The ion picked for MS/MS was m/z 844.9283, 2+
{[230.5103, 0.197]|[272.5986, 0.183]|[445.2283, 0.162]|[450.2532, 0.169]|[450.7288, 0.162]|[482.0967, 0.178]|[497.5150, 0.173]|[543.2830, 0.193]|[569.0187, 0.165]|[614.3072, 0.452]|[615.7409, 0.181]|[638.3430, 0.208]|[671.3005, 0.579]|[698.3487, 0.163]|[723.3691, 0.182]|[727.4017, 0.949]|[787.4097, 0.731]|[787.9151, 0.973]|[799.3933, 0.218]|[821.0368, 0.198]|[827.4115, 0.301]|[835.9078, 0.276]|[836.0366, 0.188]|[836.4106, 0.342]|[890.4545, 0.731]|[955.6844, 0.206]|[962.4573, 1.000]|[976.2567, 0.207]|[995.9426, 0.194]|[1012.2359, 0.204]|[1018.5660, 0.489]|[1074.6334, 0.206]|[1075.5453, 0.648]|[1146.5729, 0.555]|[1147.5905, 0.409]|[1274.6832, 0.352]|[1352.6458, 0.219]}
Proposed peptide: DGLEKAIYKGPGSEAGP
Chance of being right: 99%
Mods: none
Formula: C74H117N19O26
Calculated monoisotopic mass: 1687.8417 Da
Error: +0.2 ppm
Bonds covered: 8 of 16
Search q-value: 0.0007
Observed mass: 1687.842 Da
Order not shown by the fragments: D1-E4, G10-E14, A15-G16
Identified fragments:
y8	671.3005
y9	799.3933
y10	962.4573
y11	1075.5453
y12	1146.5729
y13	1274.6832
b5	543.2830
b6	614.3072
b7	727.4017
b8	890.4545
b9	1018.5660
b14^2	723.3691
b16^2	787.4097
precursor-H2O^2	835.9078
precursor-NH3^2	836.4106
b16^2+i	787.9151

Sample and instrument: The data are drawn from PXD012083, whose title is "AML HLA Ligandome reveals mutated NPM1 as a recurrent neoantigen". Sampled organism(s): Homo sapiens. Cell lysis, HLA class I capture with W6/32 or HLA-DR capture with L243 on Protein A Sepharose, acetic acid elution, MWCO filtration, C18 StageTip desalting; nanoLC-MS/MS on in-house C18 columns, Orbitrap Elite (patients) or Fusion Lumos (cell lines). Sample conditions: material: peripheral blood mononuclear cells; clinical group: acute myeloid leukemia; extract: HLA-bound peptides (immunoprecipitation). Peptides analyzed as is, no protease digest. Fragmentation was carried out by CID.